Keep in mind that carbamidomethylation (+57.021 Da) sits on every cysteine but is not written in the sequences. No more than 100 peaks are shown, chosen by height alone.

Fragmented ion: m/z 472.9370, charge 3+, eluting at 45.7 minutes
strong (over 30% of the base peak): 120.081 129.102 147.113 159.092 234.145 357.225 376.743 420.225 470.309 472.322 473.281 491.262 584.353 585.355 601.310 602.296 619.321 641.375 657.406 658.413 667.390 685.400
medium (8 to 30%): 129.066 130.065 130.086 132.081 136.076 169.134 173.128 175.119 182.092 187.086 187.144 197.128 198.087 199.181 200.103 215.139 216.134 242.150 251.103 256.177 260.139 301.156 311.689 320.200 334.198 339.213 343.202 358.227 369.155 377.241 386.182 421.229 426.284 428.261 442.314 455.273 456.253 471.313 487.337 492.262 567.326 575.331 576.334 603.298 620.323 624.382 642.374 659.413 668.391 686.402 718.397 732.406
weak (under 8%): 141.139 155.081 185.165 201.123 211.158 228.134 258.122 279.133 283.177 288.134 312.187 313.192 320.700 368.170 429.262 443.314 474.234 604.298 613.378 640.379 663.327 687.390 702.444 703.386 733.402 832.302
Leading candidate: RVTLNTLQAWSK
ID confidence: confident
Modifications: none | Cleavages seen: 10 of 11 | From protein: Chromatin assembly factor 1 subunit B (CHAF1B, Q13112) | Species: Homo sapiens | Measured neutral mass: 1415.789 Da
What each peak is: b2-17^2 = 120.08, y1-18 = 129.10, y1-17 = 130.09, y1 = 147.11, immonium W = 159.09, int VT-28 = 173.13, int TL-28 = 187.14, int TL-18 = 197.13, int QA = 200.10, int VT = 201.12, int TL = 215.14, y2-18 = 216.13, int LN = 228.13, y2 = 234.15, int LQ = 242.15, b2 = 256.18, int AW = 258.12, y5-18^2 = 301.16, b6-18^2 = 334.20, b3-18 = 339.21, b6^2 = 343.20, b3 = 357.23, b3 M+1 = 358.23, int QAW = 386.18, y3 = 420.23, y3 M+1 = 421.23, a4 = 442.31, a4 M+1 = 443.31, b4 = 470.31, b4 M+1 = 471.31, y4 = 491.26, y4 M+1 = 492.26, b5-17 = 567.33, b5 = 584.35, b5 M+1 = 585.36, y5-18 = 601.31, y5-17 = 602.30, y5-17 M+1 = 603.30, y5-17 M+2 = 604.30, y5 = 619.32, y5 M+1 = 620.32, a6 = 657.41, b6-18 = 667.39, b6-18 M+1 = 668.39, b6 = 685.40, b6 M+1 = 686.40, y6 = 732.41

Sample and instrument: The sample was obtained from Homo sapiens. Proteolytic enzyme: trypsin. The fragmentation method was HCD.